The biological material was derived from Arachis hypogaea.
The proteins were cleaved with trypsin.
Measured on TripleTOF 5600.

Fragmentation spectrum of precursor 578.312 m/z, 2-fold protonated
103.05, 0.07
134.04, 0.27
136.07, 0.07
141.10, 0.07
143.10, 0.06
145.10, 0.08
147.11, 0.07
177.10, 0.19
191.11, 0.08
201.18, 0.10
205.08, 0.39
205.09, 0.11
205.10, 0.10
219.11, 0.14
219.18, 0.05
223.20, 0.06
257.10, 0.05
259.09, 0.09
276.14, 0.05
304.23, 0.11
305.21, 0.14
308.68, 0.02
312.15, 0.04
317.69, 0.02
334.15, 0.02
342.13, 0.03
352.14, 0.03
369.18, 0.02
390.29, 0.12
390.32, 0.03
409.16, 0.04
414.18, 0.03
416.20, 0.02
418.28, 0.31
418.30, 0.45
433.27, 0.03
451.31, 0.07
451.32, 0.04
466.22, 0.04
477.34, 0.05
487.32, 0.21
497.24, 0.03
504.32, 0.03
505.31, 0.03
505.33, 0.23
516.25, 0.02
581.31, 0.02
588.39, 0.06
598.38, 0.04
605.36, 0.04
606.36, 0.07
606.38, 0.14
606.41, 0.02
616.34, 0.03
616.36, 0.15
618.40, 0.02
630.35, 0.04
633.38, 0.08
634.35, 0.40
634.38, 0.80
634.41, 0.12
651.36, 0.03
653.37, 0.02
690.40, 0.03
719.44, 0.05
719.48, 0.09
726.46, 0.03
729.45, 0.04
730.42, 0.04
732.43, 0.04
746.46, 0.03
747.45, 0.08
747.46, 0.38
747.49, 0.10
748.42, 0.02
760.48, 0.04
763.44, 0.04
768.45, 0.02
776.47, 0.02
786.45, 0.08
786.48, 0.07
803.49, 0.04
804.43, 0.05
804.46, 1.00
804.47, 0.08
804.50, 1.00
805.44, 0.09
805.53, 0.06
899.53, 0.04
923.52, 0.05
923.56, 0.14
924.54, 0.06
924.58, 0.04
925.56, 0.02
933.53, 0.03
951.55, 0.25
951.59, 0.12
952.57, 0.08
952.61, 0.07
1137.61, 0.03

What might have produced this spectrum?
[iTRAQ8plex]-LSELGFAD
Posterior probability: 99%

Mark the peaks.
134.04	y1
205.08	y2
352.14	y3
390.29	a1
418.30	b1
477.34	a2
487.32	b2-H2O
505.33	b2
606.38	a3
616.36	b3-H2O
634.38	b3
729.45	b4-H2O
747.46	b4
786.45	b5-H2O
804.47	b5
923.56	a6
933.53	b6-H2O
951.55	b6

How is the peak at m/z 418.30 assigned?
m/z 418.30 represents b1, namely the first residue (L), charge 1+.